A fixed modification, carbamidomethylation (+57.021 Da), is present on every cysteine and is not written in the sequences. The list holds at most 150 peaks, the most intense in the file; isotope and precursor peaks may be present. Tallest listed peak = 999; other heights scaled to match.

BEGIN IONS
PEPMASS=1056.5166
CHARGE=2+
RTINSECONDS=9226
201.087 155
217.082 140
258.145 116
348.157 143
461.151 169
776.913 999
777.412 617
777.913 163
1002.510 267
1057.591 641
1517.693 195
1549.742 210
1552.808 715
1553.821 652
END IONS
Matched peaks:
1552.808 y15
776.913 y15++
217.082 b2 +SE
461.151 b4 +DE
258.145 y2-H2O
201.087 internal EA
777.412 y15++ isotope
777.913 y15++ 2nd isotope
1553.821 y15 isotope
Candidate: SEDEVPPNVDASLLVEAAEK
Match probability: 0.60

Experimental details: The sample was taken from Pseudomonas aeruginosa PAO1. Cell pellets lysed in HEPES/SDS, benzonase, DTT/iodoacetamide, magnetic bead (SP3-like) clean-up, trypsin digestion; C18 nanoLC 240-min gradient on Q Exactive, DDA top10 and DIA 24 m/z windows. Sample conditions: material: cells; medium: M9 minimal medium; time: 16 h (mid-log phase). Cleavage enzyme: trypsin. The experiment used Q Exactive as its mass spectrometer.